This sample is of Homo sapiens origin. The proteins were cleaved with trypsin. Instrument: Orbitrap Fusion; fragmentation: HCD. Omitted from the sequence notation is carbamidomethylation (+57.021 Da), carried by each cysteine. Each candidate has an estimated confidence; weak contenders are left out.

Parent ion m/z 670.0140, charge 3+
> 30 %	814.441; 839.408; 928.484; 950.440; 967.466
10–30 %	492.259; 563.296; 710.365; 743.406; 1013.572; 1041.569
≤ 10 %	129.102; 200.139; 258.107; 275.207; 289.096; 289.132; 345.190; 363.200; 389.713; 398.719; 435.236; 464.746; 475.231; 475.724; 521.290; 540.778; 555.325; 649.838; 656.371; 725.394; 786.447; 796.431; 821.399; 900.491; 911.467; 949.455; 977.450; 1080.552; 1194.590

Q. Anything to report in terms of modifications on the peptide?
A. No reportable modification.

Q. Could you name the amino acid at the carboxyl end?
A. Lysine, i.e. K.

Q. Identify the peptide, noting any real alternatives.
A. EVRAVTSANIQEFAGCKK
Certainty: 0.99

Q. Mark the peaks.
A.
129.102 → y1-H2O
258.107 → internal QE
275.207 → y2
289.096 → internal AGC
289.132 → internal CK
363.200 → b7-H2O^2+
398.719 → b8-H2O^2+
435.236 → y3
464.746 → b9^2+
475.231 → y4-NH3
475.724 → y8-NH3^2+
492.259 → y4
521.290 → b10^2+
540.778 → y9^2+
555.325 → b5
563.296 → y5
649.838 → b12^2+
656.371 → b6
710.365 → y6
725.394 → b7-H2O
743.406 → b7
786.447 → a8
796.431 → b8-H2O
814.441 → b8
821.399 → y7-H2O
839.408 → y7
900.491 → a9
928.484 → b9
949.455 → y8-H2O
950.440 → y8-NH3
967.466 → y8
1013.572 → a10
1041.569 → b10
1080.552 → y9
1194.590 → y10

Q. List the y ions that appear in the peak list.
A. y2, y3, y4, y5, y6, y7, y8, y9 and y10.

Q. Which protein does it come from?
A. Receptor tyrosine-protein kinase erbB-2 (ERBB2, P04626), residues 352 to 369.

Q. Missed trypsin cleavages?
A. 2 missed: after R3 and K17.